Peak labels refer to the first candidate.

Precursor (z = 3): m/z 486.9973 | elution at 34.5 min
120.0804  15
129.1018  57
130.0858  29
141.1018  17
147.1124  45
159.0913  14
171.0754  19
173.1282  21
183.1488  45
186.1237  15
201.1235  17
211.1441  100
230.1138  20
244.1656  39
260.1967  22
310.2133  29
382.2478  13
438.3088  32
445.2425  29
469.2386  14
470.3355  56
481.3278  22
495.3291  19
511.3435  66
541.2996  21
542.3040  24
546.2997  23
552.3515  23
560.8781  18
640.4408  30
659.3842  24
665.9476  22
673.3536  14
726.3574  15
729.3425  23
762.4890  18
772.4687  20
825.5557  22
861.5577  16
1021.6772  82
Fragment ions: 129.1018 is y1-H2O, 130.0858 is y1-NH3, 147.1124 is y1, 211.1441 is b4-NH3 2+, 260.1967 is y2, 310.2133 is internal PLV, 382.2478 is internal PVK[Carbamidomethyl], 438.3088 is b4, 470.3355 is y4, 481.3278 is precursor-NH3 3+, 495.3291 is b9 2+, 511.3435 is y9 2+, 552.3515 is internal PVK[Carbamidomethyl]GI, 560.8781 is y10 2+, 640.4408 is y6, 665.9476 is y12 2+, 825.5557 is y7, 1021.6772 is y9
Candidate peptides:
1) KPLVPVK[Carbamidomethyl]GIPLIK: leaning, 75%

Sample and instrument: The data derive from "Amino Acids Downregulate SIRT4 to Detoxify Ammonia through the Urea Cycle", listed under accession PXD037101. The analysed material came from Mus musculus. Experimental condition: material: liver; extract: carbamyl-lysine peptide immunoenrichment. Protein cleavage by trypsin. Instrument: Orbitrap Fusion Lumos (fragmentation by HCD).